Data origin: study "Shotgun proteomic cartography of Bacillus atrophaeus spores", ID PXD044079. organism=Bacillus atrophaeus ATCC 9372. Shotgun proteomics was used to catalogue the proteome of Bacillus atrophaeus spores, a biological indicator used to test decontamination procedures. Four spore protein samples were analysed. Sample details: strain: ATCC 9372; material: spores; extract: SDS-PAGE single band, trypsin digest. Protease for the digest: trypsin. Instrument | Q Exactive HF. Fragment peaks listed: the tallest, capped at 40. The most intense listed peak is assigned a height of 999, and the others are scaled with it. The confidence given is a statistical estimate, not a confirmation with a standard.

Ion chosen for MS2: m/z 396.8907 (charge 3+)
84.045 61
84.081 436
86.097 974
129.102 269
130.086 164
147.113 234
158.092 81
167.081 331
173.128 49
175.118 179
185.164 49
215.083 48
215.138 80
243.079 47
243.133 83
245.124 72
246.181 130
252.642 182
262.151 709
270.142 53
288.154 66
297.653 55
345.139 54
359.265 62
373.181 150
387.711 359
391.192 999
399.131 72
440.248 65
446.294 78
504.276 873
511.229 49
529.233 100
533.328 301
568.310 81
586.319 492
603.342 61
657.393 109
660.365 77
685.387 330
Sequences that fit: {"KLESAGVIESR": "99%"}
Modified residues: none; Theoretical neutral mass: 1187.6510 Da; Precursor error: -0.6 ppm; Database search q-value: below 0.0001; Protein's organism: Bacillus atrophaeus; Precursor neutral mass: 1187.650 Da
Annotation:
* 84.045 = imm(E-H2O)
* 84.081 = imm(K-NH3)
* 86.097 = imm(L/I)
* 158.092 = y1-NH3+
* 175.118 = y1+
* 215.138 = int LE-CO
* 243.133 = int LE
* 245.124 = y2-NH3+
* 252.642 = y4++
* 262.151 = y2+
* 345.139 = int ESAG
* 373.181 = y3-H2O+
* 391.192 = y3+
* 440.248 = b4-H2O+
* 504.276 = y4+
* 568.310 = b6-H2O+
* 586.319 = b6+
* 603.342 = y5+
* 657.393 = a7+
* 660.365 = y6+
* 685.387 = b7+